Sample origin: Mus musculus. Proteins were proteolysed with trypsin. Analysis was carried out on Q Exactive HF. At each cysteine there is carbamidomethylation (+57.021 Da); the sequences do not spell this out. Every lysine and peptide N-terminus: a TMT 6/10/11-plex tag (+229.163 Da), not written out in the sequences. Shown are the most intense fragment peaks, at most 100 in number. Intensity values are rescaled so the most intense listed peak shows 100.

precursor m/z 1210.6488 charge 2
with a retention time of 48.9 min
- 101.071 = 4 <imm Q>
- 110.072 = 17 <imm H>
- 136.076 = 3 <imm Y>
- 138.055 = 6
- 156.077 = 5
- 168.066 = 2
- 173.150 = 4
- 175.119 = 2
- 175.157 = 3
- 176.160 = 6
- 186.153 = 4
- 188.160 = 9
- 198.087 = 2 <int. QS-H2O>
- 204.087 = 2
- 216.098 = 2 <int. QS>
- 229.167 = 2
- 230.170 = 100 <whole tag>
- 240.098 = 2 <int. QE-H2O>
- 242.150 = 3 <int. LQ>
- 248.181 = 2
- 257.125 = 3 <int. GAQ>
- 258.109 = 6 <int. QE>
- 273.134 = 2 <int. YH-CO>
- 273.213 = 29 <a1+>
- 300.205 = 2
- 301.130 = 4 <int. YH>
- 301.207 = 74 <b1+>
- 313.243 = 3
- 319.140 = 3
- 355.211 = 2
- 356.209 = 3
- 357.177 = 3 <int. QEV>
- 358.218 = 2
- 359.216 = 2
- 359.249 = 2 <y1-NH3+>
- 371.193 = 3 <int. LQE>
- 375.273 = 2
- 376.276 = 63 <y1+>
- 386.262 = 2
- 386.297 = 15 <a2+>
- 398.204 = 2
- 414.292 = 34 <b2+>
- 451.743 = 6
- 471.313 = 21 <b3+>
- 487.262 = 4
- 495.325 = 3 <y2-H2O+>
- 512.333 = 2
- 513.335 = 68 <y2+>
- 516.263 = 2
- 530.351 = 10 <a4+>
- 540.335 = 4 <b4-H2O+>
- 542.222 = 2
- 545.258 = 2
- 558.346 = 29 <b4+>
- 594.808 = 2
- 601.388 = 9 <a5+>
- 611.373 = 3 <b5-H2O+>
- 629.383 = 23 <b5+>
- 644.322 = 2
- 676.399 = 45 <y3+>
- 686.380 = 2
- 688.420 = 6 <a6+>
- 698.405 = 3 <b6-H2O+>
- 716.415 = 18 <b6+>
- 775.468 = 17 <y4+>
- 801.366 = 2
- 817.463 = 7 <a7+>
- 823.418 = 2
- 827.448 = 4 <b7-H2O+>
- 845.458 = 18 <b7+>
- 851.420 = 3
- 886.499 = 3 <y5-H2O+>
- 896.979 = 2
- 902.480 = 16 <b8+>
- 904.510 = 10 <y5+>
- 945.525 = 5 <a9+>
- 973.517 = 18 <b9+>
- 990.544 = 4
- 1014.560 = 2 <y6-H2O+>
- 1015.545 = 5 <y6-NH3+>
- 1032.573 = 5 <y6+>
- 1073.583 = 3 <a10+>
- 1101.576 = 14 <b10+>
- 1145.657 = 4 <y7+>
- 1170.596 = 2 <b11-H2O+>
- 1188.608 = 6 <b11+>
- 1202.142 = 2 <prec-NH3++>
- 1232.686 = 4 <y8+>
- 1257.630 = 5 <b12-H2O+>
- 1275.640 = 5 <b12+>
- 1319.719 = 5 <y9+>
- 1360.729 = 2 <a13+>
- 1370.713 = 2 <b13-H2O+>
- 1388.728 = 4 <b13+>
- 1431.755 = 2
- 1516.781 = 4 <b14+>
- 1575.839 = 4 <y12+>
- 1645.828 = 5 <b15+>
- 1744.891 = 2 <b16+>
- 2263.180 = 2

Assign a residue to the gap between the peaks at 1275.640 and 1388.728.
gap=113.088; residue=leucine or isoleucine (L/I); residue mass=113.084

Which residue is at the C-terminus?
Lysine, symbol K.

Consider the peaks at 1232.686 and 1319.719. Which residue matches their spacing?
Observed difference: 87.033. Matching residue: serine (S). Residue mass: 87.032.

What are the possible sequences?
1. AIGSASEGAQSSLQEVYHK (99%)

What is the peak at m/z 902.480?
The peak at m/z 902.480 comes from b8+, that is, the first 8 residues (AIGSASEG), charge 1+.

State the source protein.
Proteasome subunit alpha type-5 (Psma5, Q9Z2U1), residues 169 to 187.